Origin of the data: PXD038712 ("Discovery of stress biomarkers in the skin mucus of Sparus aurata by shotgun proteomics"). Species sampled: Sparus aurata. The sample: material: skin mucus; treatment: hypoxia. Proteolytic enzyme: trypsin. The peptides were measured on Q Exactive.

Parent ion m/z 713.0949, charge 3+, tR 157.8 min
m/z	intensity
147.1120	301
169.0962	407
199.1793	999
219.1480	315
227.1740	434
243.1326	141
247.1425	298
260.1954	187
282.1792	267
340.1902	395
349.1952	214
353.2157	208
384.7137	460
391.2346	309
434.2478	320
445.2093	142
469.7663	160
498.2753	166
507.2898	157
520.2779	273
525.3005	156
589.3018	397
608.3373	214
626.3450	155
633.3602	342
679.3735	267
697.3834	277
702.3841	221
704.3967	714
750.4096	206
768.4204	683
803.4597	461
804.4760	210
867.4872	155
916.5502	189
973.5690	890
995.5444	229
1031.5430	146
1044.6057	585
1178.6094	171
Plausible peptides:
1) IIPAIATATAAVAGLVALEMIK (99%)
Mods: none; Chemical formula: C98H173N23O27S; Theoretical neutral mass: 2136.2592 Da; Precursor error: +1.7 ppm; Backbone bonds with an ion: 11 of 21; Protein match: Ubiquitin-like modifier-activating enzyme 6 (UBA6, A0A671UDF8); Residues: 857-878; Species: Sparus aurata; Residues the ladder does not order: P3-V12
Assigned peaks:
ion	m/z
y_1	147.1120
int(PA)	169.0962
a_2	199.1793
b_2	227.1740
int(LE)	243.1326
y_2	260.1954
int(IPA)	282.1792
int(PAIA)	353.2157
y_3	391.2346
int(ALEM)	445.2093
y_4	520.2779
int(PAIATA)	525.3005
y_5	633.3602
y_6	704.3967
y_7	803.4597
y_8	916.5502
y_9	973.5690
y_10	1044.6057